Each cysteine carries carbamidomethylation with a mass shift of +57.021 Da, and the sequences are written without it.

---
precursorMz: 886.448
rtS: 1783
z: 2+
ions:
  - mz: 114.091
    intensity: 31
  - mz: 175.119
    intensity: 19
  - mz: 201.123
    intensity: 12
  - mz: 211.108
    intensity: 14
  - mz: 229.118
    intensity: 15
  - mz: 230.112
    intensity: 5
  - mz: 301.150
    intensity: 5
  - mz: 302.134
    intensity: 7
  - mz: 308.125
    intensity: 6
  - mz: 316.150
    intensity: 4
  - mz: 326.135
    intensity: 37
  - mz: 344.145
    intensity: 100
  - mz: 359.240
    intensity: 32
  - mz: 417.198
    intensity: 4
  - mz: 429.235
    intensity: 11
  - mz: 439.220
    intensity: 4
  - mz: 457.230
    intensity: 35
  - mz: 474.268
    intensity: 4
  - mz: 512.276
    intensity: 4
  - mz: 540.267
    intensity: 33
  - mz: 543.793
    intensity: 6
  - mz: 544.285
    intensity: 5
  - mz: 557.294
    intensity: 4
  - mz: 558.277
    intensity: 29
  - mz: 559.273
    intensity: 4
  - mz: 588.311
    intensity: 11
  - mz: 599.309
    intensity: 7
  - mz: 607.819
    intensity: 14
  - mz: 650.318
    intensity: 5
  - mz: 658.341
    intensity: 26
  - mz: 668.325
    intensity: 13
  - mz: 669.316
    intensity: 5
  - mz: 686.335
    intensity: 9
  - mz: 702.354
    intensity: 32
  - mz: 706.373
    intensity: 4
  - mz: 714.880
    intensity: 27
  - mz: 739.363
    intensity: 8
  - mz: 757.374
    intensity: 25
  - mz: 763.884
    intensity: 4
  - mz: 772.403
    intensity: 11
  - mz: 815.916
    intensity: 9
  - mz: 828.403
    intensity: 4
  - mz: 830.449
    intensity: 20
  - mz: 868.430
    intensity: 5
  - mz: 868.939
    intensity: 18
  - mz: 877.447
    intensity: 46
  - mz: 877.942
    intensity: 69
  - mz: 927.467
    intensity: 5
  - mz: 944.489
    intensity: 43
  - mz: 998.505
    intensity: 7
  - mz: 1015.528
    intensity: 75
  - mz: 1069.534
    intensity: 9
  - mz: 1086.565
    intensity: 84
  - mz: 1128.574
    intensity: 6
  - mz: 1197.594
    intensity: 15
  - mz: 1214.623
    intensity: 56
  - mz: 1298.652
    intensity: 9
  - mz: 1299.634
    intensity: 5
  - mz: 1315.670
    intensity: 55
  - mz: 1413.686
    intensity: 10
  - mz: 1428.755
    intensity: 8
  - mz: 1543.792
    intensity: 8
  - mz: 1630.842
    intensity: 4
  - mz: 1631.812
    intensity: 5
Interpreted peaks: 175.119 y_1 | 359.240 y_3 | 474.268 y_4 | 588.311 y_5 | 702.354 y_6 | 830.449 y_7 | 944.489 y_8 | 1015.528 y_9 | 1086.565 y_10 | 543.793 y_10^2 | 1214.623 y_11 | 607.819 y_11^2 | 1315.670 y_12 | 658.341 y_12^2 | 1428.755 y_13 | 714.880 y_13^2 | 1543.792 y_14 | 772.403 y_14^2 | 815.916 y_15^2 | 229.118 b_2 | 344.145 b_3 | 457.230 b_4 | 558.277 b_5 | 686.335 b_6 | 757.374 b_7 | 828.403 b_8 | 927.467 y_8-NH3 | 998.505 y_9-NH3 | 1069.534 y_10-NH3 | 1197.594 y_11-NH3 | 599.309 y_11-NH3^2 | 706.373 y_13-NH3^2 | 763.884 y_14-NH3^2 | 211.108 b_2-H2O | 326.135 b_3-H2O | 439.220 b_4-H2O | 540.267 b_5-H2O | 668.325 b_6-H2O | 669.316 b_6-NH3 | 739.363 b_7-H2O | 114.091 a_1 | 201.123 a_2 | 316.150 a_3 | 429.235 a_4 | 877.447 parent-H2O^2 | 877.942 parent-NH3^2 | 230.112 internal TQ | 301.150 internal TQA | 417.198 internal SDLT
Top candidate: [Acetyl]-VSDLTQAANKNNDALR (0.99)
Modifications: acetylation on the N-terminus | Matched intensity: 92% | Bond coverage: 14 of 15 | Source protein: Desmin (DES, P17661) | Location: 300-315 | Taxon: Homo sapiens

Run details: The biological source of the sample is Homo sapiens. The digest was prepared with trypsin. Dissociation method: HCD.